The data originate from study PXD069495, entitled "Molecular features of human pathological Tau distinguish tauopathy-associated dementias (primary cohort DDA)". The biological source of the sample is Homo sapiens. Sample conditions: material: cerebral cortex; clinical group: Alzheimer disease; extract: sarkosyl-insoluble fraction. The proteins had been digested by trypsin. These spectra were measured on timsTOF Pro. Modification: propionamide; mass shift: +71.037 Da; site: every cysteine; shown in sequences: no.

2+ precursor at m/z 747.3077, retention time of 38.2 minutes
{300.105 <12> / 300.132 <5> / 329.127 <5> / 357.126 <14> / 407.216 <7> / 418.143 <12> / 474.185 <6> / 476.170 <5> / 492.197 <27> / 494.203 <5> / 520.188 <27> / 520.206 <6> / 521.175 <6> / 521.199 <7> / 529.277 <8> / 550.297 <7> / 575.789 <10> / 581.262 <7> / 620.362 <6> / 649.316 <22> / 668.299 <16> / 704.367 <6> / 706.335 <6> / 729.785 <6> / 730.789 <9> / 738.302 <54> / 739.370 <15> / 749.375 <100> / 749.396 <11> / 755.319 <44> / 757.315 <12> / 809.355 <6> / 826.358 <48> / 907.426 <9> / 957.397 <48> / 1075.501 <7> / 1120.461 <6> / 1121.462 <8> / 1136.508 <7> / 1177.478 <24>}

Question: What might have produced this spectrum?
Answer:
  QGMGYMASSCMTR | 0.99

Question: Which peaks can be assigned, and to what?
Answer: 300.11 b3-NH3, 357.13 b4-NH3, 520.19 b5-NH3, 738.30 precursor-H2O++, 755.32 y6, 826.36 y7, 957.40 y8, 1120.46 y9, 1121.46 y9 M+1, 1177.48 y10

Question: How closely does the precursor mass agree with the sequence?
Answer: Compared with the calculated m/z (747.3038), the error amounts to +5.2 ppm.